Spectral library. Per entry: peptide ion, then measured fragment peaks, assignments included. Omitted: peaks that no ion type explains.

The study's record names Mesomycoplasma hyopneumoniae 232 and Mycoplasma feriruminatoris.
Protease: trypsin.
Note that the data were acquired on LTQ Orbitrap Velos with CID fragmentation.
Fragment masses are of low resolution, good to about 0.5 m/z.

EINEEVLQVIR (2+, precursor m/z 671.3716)
1. 215.15:335 = a2
2. 226.17:305 = b2-NH3
3. 288.20:1854 = y2
4. 339.17:1021 = b3-H2O
5. 387.30:3557 = y3
6. 388.34:371 = y3 M+1
7. 468.20:1488 = b4-H2O
8. 486.30:355 = b4
9. 515.35:7148 = y4
10. 516.41:1740 = y4 M+1
11. 550.50:1116 = y9++
12. 597.27:2357 = b5-H2O
13. 611.34:505 = y5-NH3
14. 615.38:883 = b5
15. 628.47:10000 = y5
16. 629.47:2211 = y5 M+1
17. 696.32:2480 = b6-H2O
18. 714.37:1333 = b6
19. 727.56:6963 = y6
20. 728.52:1694 = y6 M+1
21. 809.49:1294 = b7-H2O
22. 827.46:1450 = b7
23. 828.43:396 = b7 M+1
24. 856.56:4473 = y7
25. 857.54:1431 = y7 M+1
26. 955.49:1050 = b8
27. 985.74:1172 = y8
28. 986.71:382 = y8 M+1
29. 1036.60:1317 = b9-H2O
30. 1054.53:2271 = b9
31. 1055.66:790 = b9 M+1
32. 1099.66:2393 = y9
33. 1100.67:759 = y9 M+1
34. 1149.61:397 = b10-H2O
35. 1167.68:1925 = b10
36. 1168.68:1373 = b10 M+1
Conf.: confident

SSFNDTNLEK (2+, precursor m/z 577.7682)
1. 276.22:872 = y2
2. 304.17:1344 = b3-H2O
3. 389.33:753 = y3
4. 417.36:982 = y7++
5. 490.87:10000 = y8++
6. 503.45:1879 = y4
7. 551.28:1478 = b5
8. 604.40:2753 = y5
9. 719.47:4319 = y6
10. 720.46:805 = y6 M+1
11. 816.46:849 = y7-NH3
12. 833.50:5925 = y7
13. 834.46:1493 = y7 M+1
14. 980.57:2536 = y8
15. 981.55:1045 = y8 M+1
16. 991.54:994 = b9-NH3
Conf.: confident

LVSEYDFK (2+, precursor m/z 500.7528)
1. 185.08:1473 = a2
2. 213.07:1260 = b2
3. 294.10:876 = y2
4. 572.19:549 = y4
5. 689.27:701 = b6-H2O
6. 690.30:125 = b6-H2O M+1
7. 701.35:363 = y5
8. 707.29:530 = b6
9. 788.31:10000 = y6
10. 789.27:1530 = y6 M+1
11. 887.37:338 = y7
Conf.: confident

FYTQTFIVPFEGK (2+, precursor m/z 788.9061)
1. 311.13:318 = b2
2. 333.21:227 = y3
3. 394.26:271 = b3-H2O
4. 412.15:285 = b3
5. 480.30:218 = y4
6. 522.22:214 = b4-H2O
7. 540.40:258 = b4
8. 559.30:709 = y5-H2O
9. 577.33:10000 = y5
10. 578.30:652 = y5 M+1
11. 623.28:557 = b5-H2O
12. 624.89:3887 = y11-H2O++
13. 633.90:404 = y11++
14. 641.25:441 = b5
15. 642.35:197 = b5 M+1
16. 676.42:3574 = y6
17. 677.46:302 = y6 M+1
18. 715.46:501 = y12++
19. 883.45:1021 = b7-H2O
20. 901.51:852 = b7
21. 936.57:3091 = y8
22. 937.65:411 = y8 M+1
23. 982.56:2291 = b8-H2O
24. 1000.53:1920 = b8
25. 1001.53:573 = b8 M+1
26. 1037.61:2394 = y9
27. 1038.65:479 = y9 M+1
28. 1165.69:633 = y10
29. 1266.74:992 = y11
30. 1373.78:260 = b11
Conf.: confident

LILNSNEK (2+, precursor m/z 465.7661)
1. 199.10:2340 = a2
2. 227.10:2133 = b2
3. 340.25:319 = b3
4. 352.59:299 = y6++
5. 409.36:215 = y7++
6. 477.19:440 = y4
7. 591.27:1731 = y5
8. 592.24:346 = y5 M+1
9. 687.30:372 = y6-NH3
10. 704.36:10000 = y6
11. 705.31:2444 = y6 M+1
12. 817.46:327 = y7
Conf.: confident

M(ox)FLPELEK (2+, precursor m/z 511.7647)
1. 267.05:1448 = a2
2. 295.07:2217 = b2
3. 389.20:369 = y3
4. 408.16:4150 = b3
5. 409.18:681 = b3 M+1
6. 615.31:10000 = y5
7. 728.40:4067 = y6
8. 875.46:619 = y7
Conf.: confident